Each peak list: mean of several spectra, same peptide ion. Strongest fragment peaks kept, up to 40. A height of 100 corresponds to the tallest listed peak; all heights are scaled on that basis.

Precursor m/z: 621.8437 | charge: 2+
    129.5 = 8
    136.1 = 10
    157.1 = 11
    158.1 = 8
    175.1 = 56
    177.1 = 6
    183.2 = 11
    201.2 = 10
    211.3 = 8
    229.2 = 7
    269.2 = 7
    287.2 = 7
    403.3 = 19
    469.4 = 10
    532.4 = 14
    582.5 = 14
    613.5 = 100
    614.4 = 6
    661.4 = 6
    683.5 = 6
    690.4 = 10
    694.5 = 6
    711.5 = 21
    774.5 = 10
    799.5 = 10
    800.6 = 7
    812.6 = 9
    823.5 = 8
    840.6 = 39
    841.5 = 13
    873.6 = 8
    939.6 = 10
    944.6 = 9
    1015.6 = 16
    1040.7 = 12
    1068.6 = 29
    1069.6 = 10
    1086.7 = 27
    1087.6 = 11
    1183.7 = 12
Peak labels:
- 175.1: y1 +R
- 403.3: y3 +VE
- 532.4: y4 +E
- 661.4: y5 +E
- 774.5: y6 +I
- 873.6: y7 +V
- 944.6: y8 +A
- 1015.6: y9 +A
- 1086.7: y10 +A
- 469.4: b5
- 582.5: b6 +I
- 711.5: b7 +E
- 840.6: b8 +E
- 939.6: b9 +V
- 1068.6: b10 +E
- 157.1: y1-H2O
- 287.2: y2-NH3
- 211.3: b2-NH3
- 694.5: b7-NH3
- 823.5: b8-NH3
- 683.5: a7
- 812.6: a8
- 1040.7: a10
- 841.5: b8 iso1
- 1087.6: y10 iso1
Possible peptides:
1) RAAAVIEEVER | 99%
Monoisotopic mass: 1241.6728 Da; Explained intensity: 63%; Backbone bonds with an ion: 10 of 10; Order not shown by the fragments: none

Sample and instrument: Organism(s): Zea mays. The method of fragmentation was HCD. Low-resolution MS/MS; allow 0.5 m/z on fragment masses.